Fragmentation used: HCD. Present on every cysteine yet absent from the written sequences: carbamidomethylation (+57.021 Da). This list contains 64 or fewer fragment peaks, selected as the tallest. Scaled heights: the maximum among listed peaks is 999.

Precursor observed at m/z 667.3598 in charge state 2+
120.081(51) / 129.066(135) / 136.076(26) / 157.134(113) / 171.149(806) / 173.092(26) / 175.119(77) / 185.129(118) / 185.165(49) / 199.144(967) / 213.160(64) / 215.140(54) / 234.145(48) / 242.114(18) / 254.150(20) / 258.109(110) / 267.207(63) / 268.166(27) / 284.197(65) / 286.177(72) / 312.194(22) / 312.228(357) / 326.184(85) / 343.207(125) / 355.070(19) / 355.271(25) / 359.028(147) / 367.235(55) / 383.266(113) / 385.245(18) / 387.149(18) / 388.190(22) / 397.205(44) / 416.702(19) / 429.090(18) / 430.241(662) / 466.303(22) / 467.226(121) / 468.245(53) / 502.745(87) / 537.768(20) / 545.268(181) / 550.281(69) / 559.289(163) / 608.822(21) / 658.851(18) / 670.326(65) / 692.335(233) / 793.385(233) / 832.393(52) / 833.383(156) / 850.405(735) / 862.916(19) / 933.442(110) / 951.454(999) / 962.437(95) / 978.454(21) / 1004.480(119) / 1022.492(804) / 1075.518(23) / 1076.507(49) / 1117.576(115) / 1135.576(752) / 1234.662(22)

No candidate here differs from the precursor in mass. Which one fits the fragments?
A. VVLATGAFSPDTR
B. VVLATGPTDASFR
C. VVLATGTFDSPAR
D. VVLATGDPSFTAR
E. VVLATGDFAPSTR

C, peptide VVLATGTFDSPAR. In terms of matched b and y ions, the counts are 10 for A, 10 for B, 13 for C, 10 for D and 10 for E.

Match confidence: firm
Peak annotations: y1 +R (175.119) | y3 +PA (343.207) | y4 +S (430.241) | y5 +D (545.268) | y6 +F (692.335) | y7 +T (793.385) | y8 +G (850.405) | y9 +T (951.454) | y10 +A (1022.492) | y11 +L (1135.576) | b2 +VV (199.144) | b3 +L (312.228) | b4 +A (383.266) | y3-NH3 (326.184) | y7-H2O^2+ (388.190) | y8-H2O (832.393) | y8-NH3 (833.383) | y8-H2O^2+ (416.702) | y9-H2O (933.442) | y9-H2O^2+ (467.226) | y10-H2O (1004.480) | y10-H2O^2+ (502.745) | y11-H2O^2+ (559.289) | y12-H2O^2+ (608.822) | b5-H2O (466.303) | a2 (171.149) | a4 (355.271) | prec-NH3^2+ (658.851) | LA-CO internal (157.134) | AT internal (173.092) | LA internal (185.129) | VL-CO internal (185.165) | VL internal (213.160) | LAT-H2O internal (268.166) | VLA internal (284.197) | LAT internal (286.177) | VLAT internal (385.245) | Imm-F (120.081)